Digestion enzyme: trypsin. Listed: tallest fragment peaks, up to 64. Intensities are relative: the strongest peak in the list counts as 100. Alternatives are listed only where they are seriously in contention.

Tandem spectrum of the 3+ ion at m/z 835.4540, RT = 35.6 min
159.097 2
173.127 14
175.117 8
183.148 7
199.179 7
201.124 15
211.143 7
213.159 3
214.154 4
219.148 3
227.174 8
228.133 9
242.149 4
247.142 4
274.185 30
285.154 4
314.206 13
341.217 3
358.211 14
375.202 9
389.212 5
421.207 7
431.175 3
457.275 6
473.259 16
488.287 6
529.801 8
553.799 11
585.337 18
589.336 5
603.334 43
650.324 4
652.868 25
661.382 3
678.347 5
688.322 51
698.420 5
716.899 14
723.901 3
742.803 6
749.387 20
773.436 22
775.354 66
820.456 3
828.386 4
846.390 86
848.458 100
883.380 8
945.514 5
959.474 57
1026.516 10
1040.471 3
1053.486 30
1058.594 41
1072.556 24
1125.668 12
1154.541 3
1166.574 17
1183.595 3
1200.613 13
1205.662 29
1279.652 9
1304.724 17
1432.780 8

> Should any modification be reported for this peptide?
Nope.

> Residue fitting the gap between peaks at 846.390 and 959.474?
Gap of 113.084 observed, consistent with residue mass 113.084 for leucine or isoleucine (L/I).

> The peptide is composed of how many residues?
Number of residues: 23.

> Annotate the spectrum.
175.117 (y1 +R) | 274.185 (y2 +V) | 389.212 (y3 +D) | 688.322 (y6 +PSD) | 775.354 (y7 +S) | 846.390 (y8 +A) | 959.474 (y9 +L) | 1072.556 (y10 +L) | 1200.613 (y11 +Q) | 678.347 (b6) | 749.387 (b7 +A) | 375.202 (b7 2+) | 848.458 (b8 +V) | 945.514 (b9 +P) | 473.259 (b9 2+) | 1058.594 (b10 +I) | 529.801 (b10 2+) | 1205.662 (b11 +F) | 603.334 (b11 2+) | 1304.724 (b12 +V) | 652.868 (b12 2+) | 1432.780 (b13 +Q) | 716.899 (b13 2+) | 773.436 (b14 2+ +L) | 828.386 (y8-H2O) | 1183.595 (y11-NH3) | 183.148 (int. PI-CO) | 199.179 (int. LL-CO) | 211.143 (int. PI) | 213.159 (int. VI) | 214.154 (int. QL-CO) | 219.148 (int. FV-CO) | 227.174 (int. LL) | 228.133 (int. VQ) | 242.149 (int. QL) | 247.142 (int. FV) | 285.154 (int. NAV) | 341.217 (int. VQL) | 358.211 (int. PIF) | 457.275 (int. VPIF) | 488.287 (int. IFVQ) | 585.337 (int. PIFVQ) | 698.420 (int. PIFVQL)

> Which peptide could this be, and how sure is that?
1. VVIDHNAVPIFVQLLASPSDDVR 99%